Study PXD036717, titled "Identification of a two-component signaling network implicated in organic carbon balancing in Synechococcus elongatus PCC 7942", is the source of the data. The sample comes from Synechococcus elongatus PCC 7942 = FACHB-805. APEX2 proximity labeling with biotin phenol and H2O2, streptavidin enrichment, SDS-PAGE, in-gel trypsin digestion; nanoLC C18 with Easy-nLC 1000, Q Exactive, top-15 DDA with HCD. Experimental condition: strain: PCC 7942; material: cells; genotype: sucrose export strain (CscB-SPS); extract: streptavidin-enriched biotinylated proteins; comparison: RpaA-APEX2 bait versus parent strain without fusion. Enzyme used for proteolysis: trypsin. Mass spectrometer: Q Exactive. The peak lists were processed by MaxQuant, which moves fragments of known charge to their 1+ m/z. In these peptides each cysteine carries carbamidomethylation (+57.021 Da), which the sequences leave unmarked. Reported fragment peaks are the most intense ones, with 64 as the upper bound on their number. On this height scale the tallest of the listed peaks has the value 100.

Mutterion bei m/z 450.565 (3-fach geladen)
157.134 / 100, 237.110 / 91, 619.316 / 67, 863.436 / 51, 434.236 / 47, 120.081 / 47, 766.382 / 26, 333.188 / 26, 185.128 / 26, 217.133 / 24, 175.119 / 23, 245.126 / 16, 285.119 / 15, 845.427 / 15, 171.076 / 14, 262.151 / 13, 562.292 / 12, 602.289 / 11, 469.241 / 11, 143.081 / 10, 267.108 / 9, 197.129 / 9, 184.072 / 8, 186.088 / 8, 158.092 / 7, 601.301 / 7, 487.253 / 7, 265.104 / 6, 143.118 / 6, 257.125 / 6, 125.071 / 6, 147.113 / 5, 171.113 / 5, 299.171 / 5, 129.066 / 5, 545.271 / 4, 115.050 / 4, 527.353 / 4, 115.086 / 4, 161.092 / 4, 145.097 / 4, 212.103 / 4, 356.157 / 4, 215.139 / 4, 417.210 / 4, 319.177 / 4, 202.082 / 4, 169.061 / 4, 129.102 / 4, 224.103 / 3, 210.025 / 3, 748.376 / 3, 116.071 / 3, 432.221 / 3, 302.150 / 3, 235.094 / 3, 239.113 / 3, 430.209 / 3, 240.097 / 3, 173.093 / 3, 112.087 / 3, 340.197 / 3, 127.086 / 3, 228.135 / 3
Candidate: ALGGSTPFGQTASR
Assignment confidence: 0.99
Other contenders: n/a
Calculated mass: 1348.6735 Da
Intensity explained: 69%
Bond coverage: 10 of 13
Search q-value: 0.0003
Protein: Phycobilisome rod linker polypeptide (Synpcc7942_1050, Q31PD9)
Location: 223-236
Organism: Synechococcus elongatus
Neutral mass: 1348.673 Da
Residues whose order the peaks leave open: A1-L2, S5-T6
Matched peaks:
y1	175.119
y2	262.151
y3	333.188
y4	434.236
y5	562.292
y6	619.316
y7	766.382
y8	863.436
y8^2+	432.221
b2	185.128
b4	299.171
b6	487.253
y1-NH3	158.092
y2-NH3	245.126
y4-NH3	417.210
y5-NH3	545.271
y6-H2O	601.301
y6-NH3	602.289
y7-H2O	748.376
y8-H2O	845.427
b6-H2O	469.241
a2	157.134
internal GG	115.050
internal LG-CO	143.118
internal TA-CO	145.097
internal LG	171.113
internal TA	173.093
internal GGS-H2O	184.072
internal GQ	186.088
internal GGS	202.082
internal LGG	228.135
internal PFG	302.150
internal PFGQ	430.209
imm. R-NH3	112.087
imm. F	120.081